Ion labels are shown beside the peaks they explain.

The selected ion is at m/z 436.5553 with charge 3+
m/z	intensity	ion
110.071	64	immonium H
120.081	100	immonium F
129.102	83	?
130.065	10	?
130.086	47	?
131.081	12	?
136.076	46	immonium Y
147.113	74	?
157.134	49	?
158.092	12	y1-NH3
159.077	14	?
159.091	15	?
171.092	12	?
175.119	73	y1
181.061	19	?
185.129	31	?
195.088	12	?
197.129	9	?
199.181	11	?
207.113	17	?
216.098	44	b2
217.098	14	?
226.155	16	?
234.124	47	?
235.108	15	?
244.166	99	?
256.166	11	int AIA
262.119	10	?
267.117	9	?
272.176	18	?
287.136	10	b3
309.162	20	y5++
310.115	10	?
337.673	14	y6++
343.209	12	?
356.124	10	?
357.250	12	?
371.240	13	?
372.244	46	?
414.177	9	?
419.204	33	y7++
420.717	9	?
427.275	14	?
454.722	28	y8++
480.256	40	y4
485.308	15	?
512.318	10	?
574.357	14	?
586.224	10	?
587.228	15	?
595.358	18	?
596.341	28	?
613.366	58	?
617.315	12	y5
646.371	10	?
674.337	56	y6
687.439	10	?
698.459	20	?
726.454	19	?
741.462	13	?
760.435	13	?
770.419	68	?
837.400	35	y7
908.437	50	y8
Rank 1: SQAIAYGHSFAR
Confidence: 99%
Mass error: +1.7 ppm
Taxon: Dehalobacter restrictus
Observed mass: 1306.644 Da
Order not shown by the fragments: S1-Q2, S9-A11

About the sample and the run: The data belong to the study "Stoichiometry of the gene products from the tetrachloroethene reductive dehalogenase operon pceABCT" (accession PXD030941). The analysed material came from Dehalobacter restrictus. Proteolysis was carried out with trypsin. Mass spectrometer Orbitrap Exploris 480, fragmentation HCD.